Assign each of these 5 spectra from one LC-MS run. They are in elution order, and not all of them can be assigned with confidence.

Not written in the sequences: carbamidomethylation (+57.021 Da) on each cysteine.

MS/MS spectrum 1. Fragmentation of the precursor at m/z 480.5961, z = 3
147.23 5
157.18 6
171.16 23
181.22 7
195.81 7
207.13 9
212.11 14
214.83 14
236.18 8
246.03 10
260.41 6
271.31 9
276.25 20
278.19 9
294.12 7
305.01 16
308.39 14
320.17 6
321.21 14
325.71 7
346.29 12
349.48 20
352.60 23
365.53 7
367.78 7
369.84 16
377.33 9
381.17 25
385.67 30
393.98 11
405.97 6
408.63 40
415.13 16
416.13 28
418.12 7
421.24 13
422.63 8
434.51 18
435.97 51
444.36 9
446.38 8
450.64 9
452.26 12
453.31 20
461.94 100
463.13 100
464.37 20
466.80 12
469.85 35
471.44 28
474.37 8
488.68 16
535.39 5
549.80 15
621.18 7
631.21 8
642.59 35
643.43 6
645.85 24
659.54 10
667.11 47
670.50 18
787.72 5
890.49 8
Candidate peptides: none found

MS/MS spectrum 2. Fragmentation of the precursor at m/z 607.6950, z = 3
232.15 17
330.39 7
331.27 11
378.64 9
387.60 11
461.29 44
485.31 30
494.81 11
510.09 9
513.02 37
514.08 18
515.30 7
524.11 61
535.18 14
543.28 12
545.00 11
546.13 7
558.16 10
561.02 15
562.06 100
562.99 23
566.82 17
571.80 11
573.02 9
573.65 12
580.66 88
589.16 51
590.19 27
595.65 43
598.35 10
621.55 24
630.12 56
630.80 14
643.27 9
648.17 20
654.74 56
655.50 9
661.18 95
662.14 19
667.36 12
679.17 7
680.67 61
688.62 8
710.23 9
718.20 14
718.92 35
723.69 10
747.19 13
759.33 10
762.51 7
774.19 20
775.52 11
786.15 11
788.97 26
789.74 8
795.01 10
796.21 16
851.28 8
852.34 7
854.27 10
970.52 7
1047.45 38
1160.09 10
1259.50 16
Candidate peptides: none found

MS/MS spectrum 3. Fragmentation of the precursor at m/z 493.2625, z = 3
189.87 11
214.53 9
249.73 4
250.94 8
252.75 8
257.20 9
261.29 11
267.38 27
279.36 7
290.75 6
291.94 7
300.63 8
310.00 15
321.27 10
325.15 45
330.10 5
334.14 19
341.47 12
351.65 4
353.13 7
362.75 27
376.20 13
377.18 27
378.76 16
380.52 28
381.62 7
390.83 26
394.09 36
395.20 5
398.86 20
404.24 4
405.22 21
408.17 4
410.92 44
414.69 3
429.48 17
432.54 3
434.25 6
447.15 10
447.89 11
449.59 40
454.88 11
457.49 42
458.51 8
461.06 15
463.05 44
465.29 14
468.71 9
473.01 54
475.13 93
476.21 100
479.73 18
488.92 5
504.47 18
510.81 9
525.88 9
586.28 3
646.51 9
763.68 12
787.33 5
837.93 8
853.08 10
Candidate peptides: unknown

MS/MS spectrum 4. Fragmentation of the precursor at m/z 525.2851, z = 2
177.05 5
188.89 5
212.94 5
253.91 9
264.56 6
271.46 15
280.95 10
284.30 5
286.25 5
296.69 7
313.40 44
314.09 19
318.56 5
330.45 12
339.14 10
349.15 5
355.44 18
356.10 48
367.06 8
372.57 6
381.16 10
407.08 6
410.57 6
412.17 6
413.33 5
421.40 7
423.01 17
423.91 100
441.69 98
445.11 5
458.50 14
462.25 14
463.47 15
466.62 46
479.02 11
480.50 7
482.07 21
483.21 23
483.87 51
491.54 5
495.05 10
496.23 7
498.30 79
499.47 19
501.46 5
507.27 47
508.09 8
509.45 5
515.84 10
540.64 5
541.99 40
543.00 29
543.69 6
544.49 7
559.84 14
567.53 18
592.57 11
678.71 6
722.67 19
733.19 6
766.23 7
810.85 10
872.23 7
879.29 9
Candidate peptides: none found

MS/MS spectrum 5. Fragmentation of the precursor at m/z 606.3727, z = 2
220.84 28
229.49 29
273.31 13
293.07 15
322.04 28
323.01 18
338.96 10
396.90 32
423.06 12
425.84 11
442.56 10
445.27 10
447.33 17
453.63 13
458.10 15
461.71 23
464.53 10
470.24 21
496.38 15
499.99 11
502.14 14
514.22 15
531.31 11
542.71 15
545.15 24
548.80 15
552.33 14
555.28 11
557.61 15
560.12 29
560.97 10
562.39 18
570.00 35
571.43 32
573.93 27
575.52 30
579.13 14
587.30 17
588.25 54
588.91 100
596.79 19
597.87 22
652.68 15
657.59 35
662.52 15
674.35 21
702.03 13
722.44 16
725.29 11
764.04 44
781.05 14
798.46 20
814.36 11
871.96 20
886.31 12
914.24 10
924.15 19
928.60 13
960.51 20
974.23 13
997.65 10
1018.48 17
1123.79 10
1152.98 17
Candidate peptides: not identified

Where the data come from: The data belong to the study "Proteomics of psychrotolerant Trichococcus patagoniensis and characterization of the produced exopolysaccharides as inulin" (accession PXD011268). The sample comes from Trichococcus patagoniensis. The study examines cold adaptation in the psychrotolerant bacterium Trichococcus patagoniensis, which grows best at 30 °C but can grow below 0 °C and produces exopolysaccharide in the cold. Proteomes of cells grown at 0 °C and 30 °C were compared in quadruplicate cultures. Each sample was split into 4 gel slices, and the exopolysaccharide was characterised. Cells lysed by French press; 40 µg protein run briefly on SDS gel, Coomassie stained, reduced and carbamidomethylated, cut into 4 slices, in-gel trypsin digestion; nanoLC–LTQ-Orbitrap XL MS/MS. Conditions of this sample: strain: DSM 18806T; material: cells; treatment: growth at 0 °C; extract: French press lysate, in-gel tryptic digest; fraction: gel slice a. The sample was digested using trypsin. Ion dissociation was performed by CID. MS2 resolution: low (0.5 m/z tolerance).